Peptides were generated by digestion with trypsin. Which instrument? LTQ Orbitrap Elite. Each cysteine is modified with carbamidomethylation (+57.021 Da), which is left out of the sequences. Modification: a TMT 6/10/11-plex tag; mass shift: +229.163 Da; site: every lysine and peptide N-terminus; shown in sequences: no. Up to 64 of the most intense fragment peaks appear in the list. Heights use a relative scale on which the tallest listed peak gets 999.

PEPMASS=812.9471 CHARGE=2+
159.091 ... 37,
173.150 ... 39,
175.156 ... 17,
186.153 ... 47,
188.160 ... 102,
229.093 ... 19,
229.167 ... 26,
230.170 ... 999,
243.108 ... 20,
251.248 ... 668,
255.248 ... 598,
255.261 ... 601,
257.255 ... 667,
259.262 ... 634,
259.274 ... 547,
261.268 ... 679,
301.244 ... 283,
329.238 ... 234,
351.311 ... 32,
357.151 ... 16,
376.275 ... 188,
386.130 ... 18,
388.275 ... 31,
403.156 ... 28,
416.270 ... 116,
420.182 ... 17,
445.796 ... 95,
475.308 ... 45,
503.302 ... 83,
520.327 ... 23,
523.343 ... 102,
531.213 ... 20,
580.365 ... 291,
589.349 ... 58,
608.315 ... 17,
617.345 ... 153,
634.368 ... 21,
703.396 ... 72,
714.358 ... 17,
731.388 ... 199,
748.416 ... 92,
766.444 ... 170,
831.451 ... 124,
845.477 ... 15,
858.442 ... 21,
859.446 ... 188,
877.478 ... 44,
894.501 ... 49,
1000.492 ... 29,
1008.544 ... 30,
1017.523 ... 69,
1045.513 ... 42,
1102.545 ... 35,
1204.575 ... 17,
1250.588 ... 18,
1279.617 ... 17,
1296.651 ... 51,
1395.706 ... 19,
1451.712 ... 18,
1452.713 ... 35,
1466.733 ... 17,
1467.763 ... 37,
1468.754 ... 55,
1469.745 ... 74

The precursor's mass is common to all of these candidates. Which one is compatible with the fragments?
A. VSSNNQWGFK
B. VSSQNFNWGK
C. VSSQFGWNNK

Answer A: VSSNNQWGFK. Matched b and y ions stand at 14 for A, 5 for B and 5 for C.

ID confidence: 0.99
Fragment annotation: 230.170 intact tag, 580.365 y3, 301.244 a1, 329.238 b1, 731.388 b5, 376.275 y1, 859.446 b6, 766.444 y4, 617.345 b4, 831.451 a6, 416.270 b2, 523.343 y2, 503.302 b3, 703.396 a5, 589.349 a4, 1296.651 y9, 894.501 y5, 475.308 a3, 877.478 y5-NH3, 159.091 imm W, 1102.545 b8, 388.275 a2, 1008.544 y6, 403.156 int(SSNN), 714.358 b5-NH3, 1279.617 y9-NH3, 357.151 int(NNQ)